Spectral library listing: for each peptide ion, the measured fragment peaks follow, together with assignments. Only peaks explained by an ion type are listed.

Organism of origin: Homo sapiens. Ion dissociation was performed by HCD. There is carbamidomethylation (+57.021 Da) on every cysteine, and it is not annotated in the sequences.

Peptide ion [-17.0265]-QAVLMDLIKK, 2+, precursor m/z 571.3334
- 129.10 | 35 y1-H2O
- 130.09 | 18 y1-NH3
- 147.11 | 19 y1
- 183.07 | 4 b2
- 217.14 | 5 int(LM-CO)
- 229.12 | 4 int(DL)
- 242.18 | 8 int(IK)
- 245.13 | 5 int(LM)
- 254.15 | 17 a3
- 257.20 | 5 y2-H2O
- 275.21 | 32 y2
- 282.14 | 20 b3
- 342.20 | 9 int(DLI)
- 360.16 | 44 int(LMD)
- 367.23 | 29 a4
- 388.29 | 5 y3
- 395.23 | 45 b4
- 430.77 | 21 y7^2+
- 473.24 | 11 int(LMDL)
- 501.37 | 27 y4
- 526.26 | 9 b5
- 616.40 | 67 y5
- 641.29 | 22 b6
- 747.44 | 100 y6
- 860.53 | 32 y7
Posterior probability: 0.99